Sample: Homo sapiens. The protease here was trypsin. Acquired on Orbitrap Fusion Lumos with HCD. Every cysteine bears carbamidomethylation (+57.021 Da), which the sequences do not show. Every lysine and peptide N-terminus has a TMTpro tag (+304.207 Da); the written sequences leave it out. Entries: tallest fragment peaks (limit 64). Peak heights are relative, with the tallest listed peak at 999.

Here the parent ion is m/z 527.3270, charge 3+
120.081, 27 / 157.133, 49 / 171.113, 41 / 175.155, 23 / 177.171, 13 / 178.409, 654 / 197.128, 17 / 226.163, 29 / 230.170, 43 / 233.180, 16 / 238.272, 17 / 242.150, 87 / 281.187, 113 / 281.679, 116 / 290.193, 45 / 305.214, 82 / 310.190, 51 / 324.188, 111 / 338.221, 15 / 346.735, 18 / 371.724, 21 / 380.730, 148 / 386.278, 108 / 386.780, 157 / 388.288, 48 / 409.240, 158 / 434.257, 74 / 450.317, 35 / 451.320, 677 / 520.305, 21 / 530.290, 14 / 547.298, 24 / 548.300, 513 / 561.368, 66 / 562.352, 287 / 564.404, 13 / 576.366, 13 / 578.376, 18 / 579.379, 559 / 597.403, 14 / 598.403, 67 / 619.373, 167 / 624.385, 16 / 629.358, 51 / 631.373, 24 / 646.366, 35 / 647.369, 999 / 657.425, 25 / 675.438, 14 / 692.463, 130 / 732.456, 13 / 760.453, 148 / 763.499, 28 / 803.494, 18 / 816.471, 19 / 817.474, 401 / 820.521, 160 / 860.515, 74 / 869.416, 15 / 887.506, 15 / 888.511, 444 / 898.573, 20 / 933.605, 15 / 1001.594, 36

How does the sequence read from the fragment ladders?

The 3+ precursor ion, m/z 527.3270, has neutral mass 1578.959 Da.

y ions, from the C-terminus, starting at water plus a proton (19.018):
y1 451.320: +432.302 = K(+304.21)
y2 579.379: +128.059 = Q
y3 692.463: +113.084 = L/I
y4 763.499: +71.036 = A
y5 820.521: +57.022 = G
y6 933.605: +113.084 = L/I
The whole peptide (MH+) lies 646.36 above the last y ion, matching a stretch that the mass alone does not identify

Start at 1.007 (a proton) and follow the b series from the N-terminus:
b1 434.257: +433.250 = E with the terminal +304.21
b2 548.300: +114.043 = N
b3 647.369: +99.069 = V
b4 760.453: +113.084 = L/I
b5 817.474: +57.021 = G
b6 888.511: +71.037 = A
b7 1001.594: +113.083 = L/I
MH+ minus water minus the last b ion: 560.36 = tentatively K(+304.21) + Q, order unknown

The peptide ENVLGALQK is the match, with a theoretical mass of 1578.959 Da. These steps cannot tell L from I.

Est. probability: 99%
Annotated peaks: {"171.113": "int LG", "226.163": "y1++", "242.150": "int LQ", "281.679": "y2-NH3++", "290.193": "y2++", "305.214": "intact tag", "338.221": "y3-NH3++", "346.735": "y3++", "434.257": "b1+", "451.320": "y1+", "520.305": "a2+", "530.290": "b2-H2O+", "548.300": "b2+", "561.368": "y2-H2O+", "562.352": "y2-NH3+", "579.379": "y2+", "619.373": "a3+", "629.358": "b3-H2O+", "647.369": "b3+", "675.438": "y3-NH3+", "692.463": "y3+", "732.456": "a4+", "760.453": "b4+", "763.499": "y4+", "803.494": "y5-NH3+", "817.474": "b5+", "820.521": "y5+", "860.515": "a6+", "888.511": "b6+", "933.605": "y6+", "1001.594": "b7+"}